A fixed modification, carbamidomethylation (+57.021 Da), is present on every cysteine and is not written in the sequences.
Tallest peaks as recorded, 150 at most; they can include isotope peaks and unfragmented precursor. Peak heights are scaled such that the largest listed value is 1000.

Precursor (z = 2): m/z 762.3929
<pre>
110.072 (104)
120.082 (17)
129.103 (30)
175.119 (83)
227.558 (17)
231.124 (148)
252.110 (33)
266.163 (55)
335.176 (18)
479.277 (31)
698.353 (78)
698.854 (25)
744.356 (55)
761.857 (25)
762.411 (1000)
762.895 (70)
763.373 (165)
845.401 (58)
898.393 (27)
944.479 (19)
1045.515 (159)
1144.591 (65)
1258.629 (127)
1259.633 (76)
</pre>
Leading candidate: KHNVTVTPEEVDR
Probability correct: 0.99
Also possible: none
PTMs: none | Calculated monoisotopic mass: 1522.7740 Da | Explained intensity: 39% | Cleavages seen: 8 of 12 | Protein: peptidylprolyl isomerase (MXAN_0469, Q1DF34) | Position in protein: 113-125 | Organism: Myxococcus xanthus | Order not shown by the fragments: P8-D12
Annotated peaks: y1 = 175.119 | y6 = 744.356 | y7 = 845.401 | y8 = 944.479 | y9 = 1045.515 | y10 = 1144.591 | y11 = 1258.629 | y12(2+) = 698.353 | b2 = 266.163 | b4 = 479.277 | int. HN = 252.110 | immonium H = 110.072 | y12(2+) iso1 = 698.854 | y11 iso1 = 1259.633

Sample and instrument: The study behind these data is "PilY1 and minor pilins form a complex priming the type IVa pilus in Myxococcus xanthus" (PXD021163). Organism of origin: Myxococcus xanthus DK 1622. Conditions of this sample: strain: DK1622 derivative. Proteins were digested with trypsin. Instrument = Q Exactive.